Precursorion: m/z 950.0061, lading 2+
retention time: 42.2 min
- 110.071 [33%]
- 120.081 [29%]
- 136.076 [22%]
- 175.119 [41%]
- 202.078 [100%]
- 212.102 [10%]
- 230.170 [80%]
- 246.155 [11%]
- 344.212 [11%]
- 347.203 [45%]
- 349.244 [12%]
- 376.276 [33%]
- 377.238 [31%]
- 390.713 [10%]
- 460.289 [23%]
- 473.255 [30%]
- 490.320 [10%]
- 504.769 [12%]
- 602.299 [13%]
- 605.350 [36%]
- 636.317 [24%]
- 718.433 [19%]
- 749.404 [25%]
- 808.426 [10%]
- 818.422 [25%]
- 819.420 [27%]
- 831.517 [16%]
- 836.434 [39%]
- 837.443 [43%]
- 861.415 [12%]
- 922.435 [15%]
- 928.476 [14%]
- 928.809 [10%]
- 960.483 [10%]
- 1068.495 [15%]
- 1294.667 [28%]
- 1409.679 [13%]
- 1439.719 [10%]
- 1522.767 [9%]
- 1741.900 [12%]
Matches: {"[TMT6plex]-FIDLISENYDITAR": "99%"}
Molecular formula: C83[13C]4H136N19[15N]O27; Calculated monoisotopic mass: 1897.9988 Da; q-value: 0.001; Protein match: Adenylosuccinate synthetase (purA, A0A411DHZ1); Residues: 17-30; Order not fixed by the main ion series: S6-D10
Marked peaks: 230.17 (intact tag), 347.20 (y3), 175.12 (y1), 605.35 (b3), 377.24 (b1), 120.08 (immonium F), 1294.67 (y11), 460.29 (y4), 136.08 (immonium Y), 718.43 (b4), 831.52 (b5), 1068.50 (y9), 1409.68 (y12), 349.24 (a1), 246.16 (y2), 490.32 (b2), 1439.72 (b10), 1522.77 (y13)

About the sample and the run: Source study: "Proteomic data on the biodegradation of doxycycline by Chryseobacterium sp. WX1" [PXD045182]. Biological source: Chryseobacterium sp. P567. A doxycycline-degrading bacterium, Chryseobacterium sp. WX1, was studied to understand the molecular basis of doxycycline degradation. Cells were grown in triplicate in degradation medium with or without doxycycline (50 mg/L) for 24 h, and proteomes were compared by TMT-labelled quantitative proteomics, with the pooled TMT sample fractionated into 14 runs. Conditions of this sample: strain: WX1; material: cells; time: 24 h; medium: doxycycline degradation medium. Digestion: trypsin. Acquisition: HCD on Orbitrap Exploris 480.